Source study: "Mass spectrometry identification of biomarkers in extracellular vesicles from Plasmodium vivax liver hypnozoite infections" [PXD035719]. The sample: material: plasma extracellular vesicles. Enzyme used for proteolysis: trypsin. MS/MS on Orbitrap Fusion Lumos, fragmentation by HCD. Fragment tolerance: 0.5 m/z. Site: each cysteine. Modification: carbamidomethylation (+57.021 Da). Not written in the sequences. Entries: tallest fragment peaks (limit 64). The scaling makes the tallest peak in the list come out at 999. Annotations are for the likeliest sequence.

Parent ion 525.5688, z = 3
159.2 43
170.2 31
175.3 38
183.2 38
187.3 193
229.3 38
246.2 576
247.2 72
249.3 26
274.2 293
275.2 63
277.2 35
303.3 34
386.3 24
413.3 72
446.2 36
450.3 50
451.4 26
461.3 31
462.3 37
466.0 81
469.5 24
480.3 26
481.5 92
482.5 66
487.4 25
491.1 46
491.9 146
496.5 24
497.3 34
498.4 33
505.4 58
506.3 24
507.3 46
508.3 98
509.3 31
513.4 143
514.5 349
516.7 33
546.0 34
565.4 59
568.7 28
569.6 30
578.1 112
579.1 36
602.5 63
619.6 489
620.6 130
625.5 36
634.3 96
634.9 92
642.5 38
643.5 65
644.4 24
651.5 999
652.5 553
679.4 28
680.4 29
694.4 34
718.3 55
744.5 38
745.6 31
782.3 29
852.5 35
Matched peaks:
303.3 y2
450.3 y3
565.4 y4
694.4 y5
578.1 y9++
651.5 y10++
274.2 b2
782.3 b6
246.2 a2
159.2 Imm-W
Candidate sequences:
  SWFEPLVEDM(+15.99)QR, carrying a sodium ion in place of a proton (+21.982 Da) at an undetermined site [probable, 90%]